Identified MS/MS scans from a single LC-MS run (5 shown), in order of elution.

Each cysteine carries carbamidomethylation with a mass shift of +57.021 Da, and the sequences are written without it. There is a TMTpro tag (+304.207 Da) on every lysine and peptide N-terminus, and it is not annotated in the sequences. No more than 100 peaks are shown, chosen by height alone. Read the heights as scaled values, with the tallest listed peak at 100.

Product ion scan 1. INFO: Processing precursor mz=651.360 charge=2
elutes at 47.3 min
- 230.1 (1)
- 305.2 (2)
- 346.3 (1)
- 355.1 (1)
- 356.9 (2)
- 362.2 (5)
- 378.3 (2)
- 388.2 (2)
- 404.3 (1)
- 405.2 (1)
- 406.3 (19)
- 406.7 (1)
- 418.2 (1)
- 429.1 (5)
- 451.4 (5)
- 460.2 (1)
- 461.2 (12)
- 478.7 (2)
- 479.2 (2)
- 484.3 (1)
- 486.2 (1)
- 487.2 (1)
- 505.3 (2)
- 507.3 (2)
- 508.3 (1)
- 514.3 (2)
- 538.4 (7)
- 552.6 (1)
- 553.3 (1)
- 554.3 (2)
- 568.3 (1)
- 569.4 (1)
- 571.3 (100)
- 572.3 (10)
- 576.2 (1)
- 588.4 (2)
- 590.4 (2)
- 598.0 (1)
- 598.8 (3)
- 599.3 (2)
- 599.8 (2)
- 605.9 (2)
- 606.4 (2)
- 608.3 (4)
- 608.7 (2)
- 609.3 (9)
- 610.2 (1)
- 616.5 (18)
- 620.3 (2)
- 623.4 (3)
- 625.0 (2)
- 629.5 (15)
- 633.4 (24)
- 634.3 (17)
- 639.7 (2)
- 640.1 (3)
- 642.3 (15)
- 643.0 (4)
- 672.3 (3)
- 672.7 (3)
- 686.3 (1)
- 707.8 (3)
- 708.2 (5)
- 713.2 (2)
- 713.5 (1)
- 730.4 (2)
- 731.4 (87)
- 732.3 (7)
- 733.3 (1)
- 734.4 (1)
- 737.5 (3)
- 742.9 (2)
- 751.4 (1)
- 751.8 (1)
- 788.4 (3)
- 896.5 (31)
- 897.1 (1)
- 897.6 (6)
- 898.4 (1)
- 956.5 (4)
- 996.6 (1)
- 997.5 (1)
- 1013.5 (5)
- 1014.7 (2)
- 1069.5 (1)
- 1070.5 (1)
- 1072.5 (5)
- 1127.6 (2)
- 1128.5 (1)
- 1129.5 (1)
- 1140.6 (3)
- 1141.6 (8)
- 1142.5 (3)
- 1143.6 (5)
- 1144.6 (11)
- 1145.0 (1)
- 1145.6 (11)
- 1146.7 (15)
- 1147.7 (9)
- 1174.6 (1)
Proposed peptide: TPLDGPAGGGR (confidence 99%)
Bonds covered: 7 of 10; Protein's organism: Streptomyces formicae; Measured neutral mass: 1300.705 Da
What each peak is: 406.3: b1, 571.3: y7, 572.3: y7 iso1, 616.5: b3, 642.3: parent-H2O^2, 731.4: b4, 732.3: b4 iso1, 788.4: b5, 896.5: y10, 956.5: b7, 1013.5: b8, 1014.7: b8 iso1, 1127.6: b10, 1128.5: b10 iso1

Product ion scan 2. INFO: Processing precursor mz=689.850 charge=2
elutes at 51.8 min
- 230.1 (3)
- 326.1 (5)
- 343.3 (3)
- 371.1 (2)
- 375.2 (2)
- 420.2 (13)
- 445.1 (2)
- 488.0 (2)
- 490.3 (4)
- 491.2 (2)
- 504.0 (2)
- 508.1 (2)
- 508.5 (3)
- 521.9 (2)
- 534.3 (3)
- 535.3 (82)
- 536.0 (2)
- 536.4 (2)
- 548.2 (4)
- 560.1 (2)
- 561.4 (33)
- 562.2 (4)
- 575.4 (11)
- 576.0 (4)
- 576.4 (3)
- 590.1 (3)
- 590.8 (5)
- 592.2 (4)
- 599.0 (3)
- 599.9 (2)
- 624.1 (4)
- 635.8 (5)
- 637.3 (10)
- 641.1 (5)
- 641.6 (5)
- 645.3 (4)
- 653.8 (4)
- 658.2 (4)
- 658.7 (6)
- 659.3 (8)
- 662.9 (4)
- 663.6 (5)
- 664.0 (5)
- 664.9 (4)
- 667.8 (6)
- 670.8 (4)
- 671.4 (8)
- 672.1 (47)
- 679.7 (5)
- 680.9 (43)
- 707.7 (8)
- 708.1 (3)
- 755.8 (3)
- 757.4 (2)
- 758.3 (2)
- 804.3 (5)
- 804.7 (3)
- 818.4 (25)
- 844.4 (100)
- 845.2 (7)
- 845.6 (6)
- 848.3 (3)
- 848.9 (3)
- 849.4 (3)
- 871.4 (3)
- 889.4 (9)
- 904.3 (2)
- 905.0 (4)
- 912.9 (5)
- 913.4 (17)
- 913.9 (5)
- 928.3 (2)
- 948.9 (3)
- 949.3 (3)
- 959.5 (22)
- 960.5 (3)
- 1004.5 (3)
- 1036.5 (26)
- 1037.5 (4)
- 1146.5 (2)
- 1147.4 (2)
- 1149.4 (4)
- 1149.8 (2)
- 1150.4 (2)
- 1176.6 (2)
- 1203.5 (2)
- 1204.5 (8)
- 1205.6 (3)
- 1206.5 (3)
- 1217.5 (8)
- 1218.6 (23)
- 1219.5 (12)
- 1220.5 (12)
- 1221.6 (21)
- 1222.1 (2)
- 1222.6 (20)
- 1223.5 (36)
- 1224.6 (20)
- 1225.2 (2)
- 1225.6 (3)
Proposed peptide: DDGPEAFPAR (confidence 99%)
Bonds covered: 7 of 9; Protein's organism: Streptomyces formicae; Measured neutral mass: 1377.685 Da
What each peak is: 343.3: y3, 420.2: b1, 490.3: y4, 491.2: y4 iso1, 535.3: b2, 561.4: y5, 562.2: y5 iso1, 592.2: b3, 671.4: b4-H2O, 680.9: parent-H2O^2, 818.4: b5, 844.4: y8, 845.2: y8 iso1, 871.4: b6-H2O, 889.4: b6, 959.5: y9, 960.5: y9 iso1, 1036.5: b7, 1037.5: b7 iso1, 1204.5: b9, 1205.6: b9 iso1

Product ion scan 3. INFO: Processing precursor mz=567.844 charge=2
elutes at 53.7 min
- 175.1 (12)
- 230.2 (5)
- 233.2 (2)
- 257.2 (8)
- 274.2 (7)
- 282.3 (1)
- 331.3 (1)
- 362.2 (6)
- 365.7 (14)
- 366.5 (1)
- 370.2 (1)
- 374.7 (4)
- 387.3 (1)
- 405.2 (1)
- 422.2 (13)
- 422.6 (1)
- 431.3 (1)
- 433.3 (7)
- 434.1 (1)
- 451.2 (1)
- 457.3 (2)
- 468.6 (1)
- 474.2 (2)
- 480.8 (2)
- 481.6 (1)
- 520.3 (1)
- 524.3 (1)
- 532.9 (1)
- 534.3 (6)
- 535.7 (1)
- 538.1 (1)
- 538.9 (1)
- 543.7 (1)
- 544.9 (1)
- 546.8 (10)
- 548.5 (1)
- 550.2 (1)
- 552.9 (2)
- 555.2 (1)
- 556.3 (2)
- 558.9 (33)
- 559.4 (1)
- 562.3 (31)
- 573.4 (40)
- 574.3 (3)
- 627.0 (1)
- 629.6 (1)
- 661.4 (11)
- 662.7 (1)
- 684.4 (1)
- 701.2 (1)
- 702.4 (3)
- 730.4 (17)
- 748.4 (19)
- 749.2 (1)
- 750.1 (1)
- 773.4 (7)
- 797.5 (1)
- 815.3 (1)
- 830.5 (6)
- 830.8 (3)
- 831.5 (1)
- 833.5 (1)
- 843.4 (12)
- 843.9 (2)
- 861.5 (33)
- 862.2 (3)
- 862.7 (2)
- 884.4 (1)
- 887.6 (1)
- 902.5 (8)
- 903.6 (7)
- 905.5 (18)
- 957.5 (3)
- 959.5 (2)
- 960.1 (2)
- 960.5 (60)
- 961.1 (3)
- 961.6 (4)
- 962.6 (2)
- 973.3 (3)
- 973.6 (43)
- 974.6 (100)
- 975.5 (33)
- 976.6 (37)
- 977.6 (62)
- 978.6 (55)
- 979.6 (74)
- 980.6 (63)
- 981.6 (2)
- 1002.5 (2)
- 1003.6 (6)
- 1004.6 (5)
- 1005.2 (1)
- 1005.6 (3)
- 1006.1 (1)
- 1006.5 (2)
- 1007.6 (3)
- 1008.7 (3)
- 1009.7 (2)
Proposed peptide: GAEVSIVR (confidence 99%)
Bonds covered: 7 of 7; Protein's organism: Streptomyces formicae; Measured neutral mass: 1133.673 Da
What each peak is: 175.1: y1, 257.2: y2-NH3, 274.2: y2, 362.2: b1, 433.3: b2, 434.1: b2 iso1, 457.3: y4-NH3, 534.3: a3, 558.9: parent-H2O^2, 562.3: b3, 573.4: y5, 574.3: y5 iso1, 661.4: b4, 702.4: y6, 730.4: b5-H2O, 748.4: b5, 773.4: y7, 843.4: b6-H2O, 861.5: b6, 960.5: b7

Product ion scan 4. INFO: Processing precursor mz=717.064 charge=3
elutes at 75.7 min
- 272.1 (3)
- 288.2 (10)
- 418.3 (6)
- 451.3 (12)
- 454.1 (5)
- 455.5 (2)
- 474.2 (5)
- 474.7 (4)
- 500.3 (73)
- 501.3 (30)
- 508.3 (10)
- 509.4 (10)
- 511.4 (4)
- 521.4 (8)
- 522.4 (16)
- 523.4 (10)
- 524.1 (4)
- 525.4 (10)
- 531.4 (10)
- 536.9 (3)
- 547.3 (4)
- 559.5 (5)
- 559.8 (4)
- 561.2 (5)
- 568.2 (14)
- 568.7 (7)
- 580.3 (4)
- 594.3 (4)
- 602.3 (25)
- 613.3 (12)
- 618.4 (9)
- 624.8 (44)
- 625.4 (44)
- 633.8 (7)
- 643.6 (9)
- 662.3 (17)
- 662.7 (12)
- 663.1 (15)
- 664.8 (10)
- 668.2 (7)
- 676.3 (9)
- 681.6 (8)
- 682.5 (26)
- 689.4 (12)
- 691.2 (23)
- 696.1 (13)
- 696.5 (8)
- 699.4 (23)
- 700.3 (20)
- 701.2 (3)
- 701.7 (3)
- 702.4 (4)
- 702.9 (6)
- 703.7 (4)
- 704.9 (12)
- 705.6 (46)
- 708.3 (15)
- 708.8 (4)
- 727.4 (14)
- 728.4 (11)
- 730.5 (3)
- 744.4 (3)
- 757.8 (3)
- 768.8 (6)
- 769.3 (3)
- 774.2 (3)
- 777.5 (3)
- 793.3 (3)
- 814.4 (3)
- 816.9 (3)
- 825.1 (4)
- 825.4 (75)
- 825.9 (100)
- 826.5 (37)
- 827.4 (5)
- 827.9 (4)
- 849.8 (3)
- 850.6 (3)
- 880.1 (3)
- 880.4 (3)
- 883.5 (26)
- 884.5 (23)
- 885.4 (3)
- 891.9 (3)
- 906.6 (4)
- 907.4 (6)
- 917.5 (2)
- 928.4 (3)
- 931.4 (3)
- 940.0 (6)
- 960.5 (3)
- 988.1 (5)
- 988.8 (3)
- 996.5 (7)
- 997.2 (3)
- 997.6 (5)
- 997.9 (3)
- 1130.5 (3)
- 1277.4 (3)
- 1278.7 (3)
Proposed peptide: ATAASATSSTIGVNIPDLR (confidence 90%)
Bonds covered: 8 of 18; Protein's organism: Streptomyces formicae; Measured neutral mass: 2148.170 Da
What each peak is: 288.2: y2, 500.3: y4, 501.3: y4 iso1, 568.2: b10-H2O^2, 613.3: y5, 624.8: b11-H2O^2, 662.3: b12^2, 727.4: y6, 777.5: b6, 825.9: b15^2, 883.5: y8, 996.5: y9

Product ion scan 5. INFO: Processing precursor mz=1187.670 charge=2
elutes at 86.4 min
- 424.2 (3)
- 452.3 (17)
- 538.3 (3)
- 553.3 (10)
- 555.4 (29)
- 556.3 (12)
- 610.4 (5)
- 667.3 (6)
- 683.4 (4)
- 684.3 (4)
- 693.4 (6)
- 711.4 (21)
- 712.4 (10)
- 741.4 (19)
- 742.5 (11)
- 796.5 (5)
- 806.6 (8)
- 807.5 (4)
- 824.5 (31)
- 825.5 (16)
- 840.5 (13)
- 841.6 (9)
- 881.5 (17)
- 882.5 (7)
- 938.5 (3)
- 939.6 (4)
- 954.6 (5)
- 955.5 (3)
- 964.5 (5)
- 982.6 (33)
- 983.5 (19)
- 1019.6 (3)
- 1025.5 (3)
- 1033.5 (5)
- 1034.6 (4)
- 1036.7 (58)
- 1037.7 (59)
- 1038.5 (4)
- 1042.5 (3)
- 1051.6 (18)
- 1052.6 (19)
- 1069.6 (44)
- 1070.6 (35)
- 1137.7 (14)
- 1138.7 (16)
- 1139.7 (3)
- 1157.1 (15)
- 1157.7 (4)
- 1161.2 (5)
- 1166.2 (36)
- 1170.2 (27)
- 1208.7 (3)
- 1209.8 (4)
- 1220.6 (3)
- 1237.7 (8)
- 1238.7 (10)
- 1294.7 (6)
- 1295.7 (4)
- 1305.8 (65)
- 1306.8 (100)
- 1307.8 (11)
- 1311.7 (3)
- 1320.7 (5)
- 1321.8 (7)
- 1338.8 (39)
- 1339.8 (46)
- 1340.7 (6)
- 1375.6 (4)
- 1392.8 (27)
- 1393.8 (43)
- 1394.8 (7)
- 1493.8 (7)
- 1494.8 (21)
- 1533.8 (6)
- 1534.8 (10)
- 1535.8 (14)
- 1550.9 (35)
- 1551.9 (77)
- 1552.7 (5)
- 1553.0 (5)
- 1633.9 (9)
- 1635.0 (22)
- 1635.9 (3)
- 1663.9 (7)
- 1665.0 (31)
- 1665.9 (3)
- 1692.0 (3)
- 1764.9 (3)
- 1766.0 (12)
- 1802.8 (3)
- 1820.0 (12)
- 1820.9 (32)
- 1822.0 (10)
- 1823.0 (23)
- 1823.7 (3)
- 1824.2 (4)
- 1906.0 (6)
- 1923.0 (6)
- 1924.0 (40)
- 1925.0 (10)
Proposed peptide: FTGTLGTSPATPVVGEPLGIR (confidence 99%)
Bonds covered: 15 of 20; Protein's organism: Streptomyces formicae; Measured neutral mass: 2373.325 Da
What each peak is: 424.2: a1, 452.3: b1, 538.3: y5-NH3, 553.3: b2, 555.4: y5, 556.3: y5 iso1, 610.4: b3, 667.3: y6-NH3, 683.4: a4, 693.4: b4-H2O, 711.4: b4, 712.4: b4 iso1, 741.4: y7, 742.5: y7 iso1, 796.5: a5, 806.6: b5-H2O, 824.5: b5, 825.5: b5 iso1, 840.5: y8, 881.5: b6, 882.5: b6 iso1, 939.6: y9, 954.6: a7, 964.5: b7-H2O, 982.6: b7, 983.5: b7 iso1, 1019.6: y10-NH3, 1036.7: y10, 1051.6: b8-H2O, 1052.6: b8-NH3, 1069.6: b8, 1070.6: b8 iso1, 1137.7: y11, 1138.7: a9, 1208.7: y12, 1237.7: b10, 1305.8: y13, 1320.7: b11-H2O, 1338.8: b11, 1392.8: y14, 1493.8: y15, 1533.8: y16-NH3, 1534.8: b13, 1550.9: y16, 1633.9: b14, 1663.9: y17, 1764.9: y18, 1820.0: b16, 1906.0: y20-NH3, 1923.0: y20

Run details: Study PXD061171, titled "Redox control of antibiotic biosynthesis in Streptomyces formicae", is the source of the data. Sample source (organism): Streptomyces formicae. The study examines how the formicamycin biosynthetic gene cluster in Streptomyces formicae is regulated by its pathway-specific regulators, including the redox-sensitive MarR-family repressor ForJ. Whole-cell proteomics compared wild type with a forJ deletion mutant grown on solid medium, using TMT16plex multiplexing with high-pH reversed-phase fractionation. Sample details: material: whole-cell biomass; medium: SFM agar; time: 5 days growth. Protease used: trypsin. These are CID spectra acquired on Orbitrap Eclipse. Fragment m/z values are accurate only to about 0.5.